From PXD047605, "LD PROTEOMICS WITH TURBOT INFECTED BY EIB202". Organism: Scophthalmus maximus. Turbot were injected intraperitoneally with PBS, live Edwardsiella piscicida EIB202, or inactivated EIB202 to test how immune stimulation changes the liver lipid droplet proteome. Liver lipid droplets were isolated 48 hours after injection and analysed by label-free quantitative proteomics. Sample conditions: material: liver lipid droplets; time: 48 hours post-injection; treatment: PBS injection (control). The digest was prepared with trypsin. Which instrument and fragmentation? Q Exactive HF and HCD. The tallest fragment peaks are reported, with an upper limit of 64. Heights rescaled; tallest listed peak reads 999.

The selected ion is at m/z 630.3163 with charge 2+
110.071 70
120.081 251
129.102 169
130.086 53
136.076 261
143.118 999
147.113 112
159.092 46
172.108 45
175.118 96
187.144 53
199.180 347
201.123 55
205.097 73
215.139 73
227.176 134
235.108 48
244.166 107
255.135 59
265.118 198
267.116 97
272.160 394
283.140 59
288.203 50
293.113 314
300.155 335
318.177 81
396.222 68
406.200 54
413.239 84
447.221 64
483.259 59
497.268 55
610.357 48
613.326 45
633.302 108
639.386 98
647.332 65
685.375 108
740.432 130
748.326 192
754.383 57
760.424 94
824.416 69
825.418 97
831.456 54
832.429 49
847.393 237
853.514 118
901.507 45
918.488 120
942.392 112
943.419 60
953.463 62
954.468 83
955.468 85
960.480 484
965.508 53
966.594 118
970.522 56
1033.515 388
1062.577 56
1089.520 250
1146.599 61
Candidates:
1. [Carbamidomethyl]-IELVDWEGNK (likely)
Observed mass: 1258.618 Da
Peak assignments:
143.118  a1
960.480  y8
272.160  a2
300.155  b2
1089.520  y9
847.393  y7
748.326  y6
129.102  y1-H2O
147.113  y1
633.302  y5
413.239  b3
318.177  y3
447.221  y4
130.086  y1-NH3
159.092  imm(W)